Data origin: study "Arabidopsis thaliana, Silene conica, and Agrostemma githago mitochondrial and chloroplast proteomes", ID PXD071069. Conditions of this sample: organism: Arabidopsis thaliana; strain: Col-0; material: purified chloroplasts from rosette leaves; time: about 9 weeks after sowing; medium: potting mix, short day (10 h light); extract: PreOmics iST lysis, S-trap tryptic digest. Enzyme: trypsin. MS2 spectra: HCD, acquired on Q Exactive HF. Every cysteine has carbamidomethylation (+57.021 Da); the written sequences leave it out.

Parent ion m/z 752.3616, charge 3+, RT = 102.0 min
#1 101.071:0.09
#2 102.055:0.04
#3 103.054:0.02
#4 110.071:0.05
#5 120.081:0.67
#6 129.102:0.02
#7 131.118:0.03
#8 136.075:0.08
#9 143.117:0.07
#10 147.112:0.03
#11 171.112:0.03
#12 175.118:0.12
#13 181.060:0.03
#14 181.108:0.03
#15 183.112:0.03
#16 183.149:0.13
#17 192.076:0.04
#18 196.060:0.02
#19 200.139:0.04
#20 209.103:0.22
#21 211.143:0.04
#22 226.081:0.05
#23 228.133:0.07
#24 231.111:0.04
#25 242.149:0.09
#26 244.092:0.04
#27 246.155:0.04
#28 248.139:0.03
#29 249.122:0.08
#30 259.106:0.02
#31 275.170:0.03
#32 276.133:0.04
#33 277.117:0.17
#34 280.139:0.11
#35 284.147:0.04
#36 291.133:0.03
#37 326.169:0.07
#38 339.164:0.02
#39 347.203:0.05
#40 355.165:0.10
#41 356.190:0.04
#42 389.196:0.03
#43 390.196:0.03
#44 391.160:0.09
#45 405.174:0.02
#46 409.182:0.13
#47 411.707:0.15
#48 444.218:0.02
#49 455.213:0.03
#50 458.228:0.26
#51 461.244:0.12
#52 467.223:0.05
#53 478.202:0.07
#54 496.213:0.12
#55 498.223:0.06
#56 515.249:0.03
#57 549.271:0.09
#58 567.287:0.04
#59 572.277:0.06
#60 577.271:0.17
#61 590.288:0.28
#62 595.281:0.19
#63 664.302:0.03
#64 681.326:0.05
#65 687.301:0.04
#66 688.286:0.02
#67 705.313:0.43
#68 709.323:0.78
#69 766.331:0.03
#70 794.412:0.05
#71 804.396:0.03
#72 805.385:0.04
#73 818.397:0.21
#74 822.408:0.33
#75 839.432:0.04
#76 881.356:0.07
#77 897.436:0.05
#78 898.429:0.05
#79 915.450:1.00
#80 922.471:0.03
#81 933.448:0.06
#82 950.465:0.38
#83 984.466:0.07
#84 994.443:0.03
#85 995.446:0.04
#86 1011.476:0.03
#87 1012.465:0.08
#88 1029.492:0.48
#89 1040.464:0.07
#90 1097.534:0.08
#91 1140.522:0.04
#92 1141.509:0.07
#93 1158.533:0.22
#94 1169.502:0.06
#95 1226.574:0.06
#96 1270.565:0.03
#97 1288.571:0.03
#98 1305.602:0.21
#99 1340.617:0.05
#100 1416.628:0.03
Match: AHAESVNLQFENPLDENTAR
Conf.: 99%
Competing matches: n/a
Mods: none
Mass error: +0.7 ppm
Intensity explained: 89%
Bonds covered: 18 of 19
Matched peaks:
915.450 y8
709.323 b7
120.081 imm F
1029.492 y9
705.313 y6
950.465 b9
822.408 b8
590.288 y5
458.228 y8^2
1158.533 y10
209.103 b2
818.397 y7
1305.602 y11
595.281 b6
577.271 b6-H2O
277.117 int(FE)
411.707 b8^2
183.149 int(PL-CO)
409.182 b4
461.244 y4
496.213 b5
175.118 y1
280.139 b3
355.165 b7^2
242.149 int(LQ)
101.071 imm Q
549.271 b10^2
391.160 int(FEN)
249.122 int(FE-CO)
1097.534 b10
1012.465 y9-NH3
1141.509 y10-NH3
478.202 b5-H2O
326.169 int(PLD)
228.133 int(NL)
1226.574 b11
572.277 y5-H2O
1340.617 b12
794.412 a8
226.081 int(EN-H2O)
898.429 y8-NH3
110.071 imm H
347.203 y3
897.436 y8-H2O
467.223 b9-NH3^2
681.326 a7
102.055 imm E
1140.522 y10-H2O
567.287 a6
246.155 y2
276.133 int(QF)
356.190 int(NLQ)
687.301 y6-H2O
200.139 int(NL-CO)
244.092 int(EN)
211.143 int(PL)
805.385 b8-NH3
515.249 y9^2
804.396 b8-H2O
181.108 a2
1011.476 y9-H2O
1288.571 y11-NH3
1416.628 y12-NH3
248.139 int(QF-CO)
455.213 int(PLDE)
922.471 a9
405.174 int(QFE)
444.218 y4-NH3
688.286 y6-NH3
259.106 int(FE-H2O)